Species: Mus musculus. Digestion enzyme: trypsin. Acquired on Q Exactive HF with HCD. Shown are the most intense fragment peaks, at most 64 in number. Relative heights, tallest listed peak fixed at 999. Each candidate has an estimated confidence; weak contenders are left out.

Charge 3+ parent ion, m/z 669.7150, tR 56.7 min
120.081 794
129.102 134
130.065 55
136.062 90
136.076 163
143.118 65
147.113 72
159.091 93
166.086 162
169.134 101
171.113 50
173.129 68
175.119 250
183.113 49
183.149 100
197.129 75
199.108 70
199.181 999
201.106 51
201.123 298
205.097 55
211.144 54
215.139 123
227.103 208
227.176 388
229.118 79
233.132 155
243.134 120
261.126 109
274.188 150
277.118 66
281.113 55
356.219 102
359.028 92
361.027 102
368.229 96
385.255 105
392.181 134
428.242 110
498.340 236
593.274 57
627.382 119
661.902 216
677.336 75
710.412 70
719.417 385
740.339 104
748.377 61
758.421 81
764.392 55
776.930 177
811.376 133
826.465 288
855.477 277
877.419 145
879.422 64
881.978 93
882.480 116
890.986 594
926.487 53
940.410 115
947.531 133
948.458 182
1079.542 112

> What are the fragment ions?
175.119 -> y1, 183.149 -> LP-CO internal, 199.181 -> a2, 201.123 -> EV-CO internal, 211.144 -> LP internal, 215.139 -> LE-CO internal, 227.176 -> b2, 229.118 -> EV internal, 243.134 -> LE internal, 356.219 -> b3, 368.229 -> y3-NH3, 385.255 -> y3, 428.242 -> y7++, 498.340 -> y4, 627.382 -> y5, 661.902 -> y11++, 710.412 -> y12-H2O++, 719.417 -> y12++, 758.421 -> y6, 776.930 -> y13++, 826.465 -> y14++, 855.477 -> y7, 881.978 -> y15-H2O++, 882.480 -> y15-NH3++, 890.986 -> y15++, 947.531 -> y16++

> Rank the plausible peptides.
  LLEVDN[Deamidated]RVVLPMELPIR 0.98

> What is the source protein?
Cytochrome c oxidase subunit 2 (Mtco2, P00405), residues 135 to 151; it is shared, with other genes numbering 1.

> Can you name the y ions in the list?
y1, y3, y4, y5, y6, y7, y11, y12, y13, y14, y15 and y16.